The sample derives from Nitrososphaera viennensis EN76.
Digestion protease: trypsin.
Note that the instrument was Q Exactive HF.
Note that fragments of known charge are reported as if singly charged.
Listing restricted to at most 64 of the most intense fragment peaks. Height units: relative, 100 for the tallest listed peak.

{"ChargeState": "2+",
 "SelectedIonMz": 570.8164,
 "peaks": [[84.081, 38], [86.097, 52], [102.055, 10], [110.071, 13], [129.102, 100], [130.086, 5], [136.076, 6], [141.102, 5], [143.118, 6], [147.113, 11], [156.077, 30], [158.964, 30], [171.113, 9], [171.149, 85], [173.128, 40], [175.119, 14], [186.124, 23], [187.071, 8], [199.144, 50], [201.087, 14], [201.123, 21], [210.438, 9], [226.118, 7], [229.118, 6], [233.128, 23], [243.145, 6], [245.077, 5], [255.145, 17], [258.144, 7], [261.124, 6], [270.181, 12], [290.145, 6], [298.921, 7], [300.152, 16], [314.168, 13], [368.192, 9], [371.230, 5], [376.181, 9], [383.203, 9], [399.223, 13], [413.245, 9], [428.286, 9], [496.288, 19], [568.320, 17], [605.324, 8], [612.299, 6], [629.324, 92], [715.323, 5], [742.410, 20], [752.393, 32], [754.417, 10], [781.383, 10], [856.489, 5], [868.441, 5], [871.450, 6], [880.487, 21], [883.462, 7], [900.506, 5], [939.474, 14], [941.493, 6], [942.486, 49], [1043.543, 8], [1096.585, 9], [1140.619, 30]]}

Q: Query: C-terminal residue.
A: Aspartate, i.e. D.

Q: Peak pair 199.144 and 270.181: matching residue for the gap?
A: The difference is 71.037, which corresponds to alanine (A), residue mass 71.037.

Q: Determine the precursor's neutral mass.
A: Neutral mass = 2 × (m/z − 1.00728) = 1139.618 Da.

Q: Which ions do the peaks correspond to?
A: 84.081 imm(K-NH3); 86.097 imm(L/I); 102.055 imm(E); 171.149 a2; 199.144 b2; 270.181 b3; 314.168 int. AEL; 368.192 int. PGVN; 371.230 a4; 376.181 y3; 399.223 b4; 496.288 int. PGVNK; 612.299 y6-NH3; 629.324 y6; 742.410 y7; 871.450 y8; 942.486 y9; 1140.619 prec

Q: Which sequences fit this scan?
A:
1) VVAELPGVNKD (confidence 99%)

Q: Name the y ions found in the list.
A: y3, y6, y7, y8 and y9.

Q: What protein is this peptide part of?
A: Heat shock protein Hsp20 (hsp20-4, A0A060HNB5), residues 118 to 128.

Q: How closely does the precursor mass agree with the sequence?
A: The expected m/z is 570.8166, making the error -0.3 ppm.

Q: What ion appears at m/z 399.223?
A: m/z 399.223, ion b4, the first 4 residues (VVAE), charge 1+.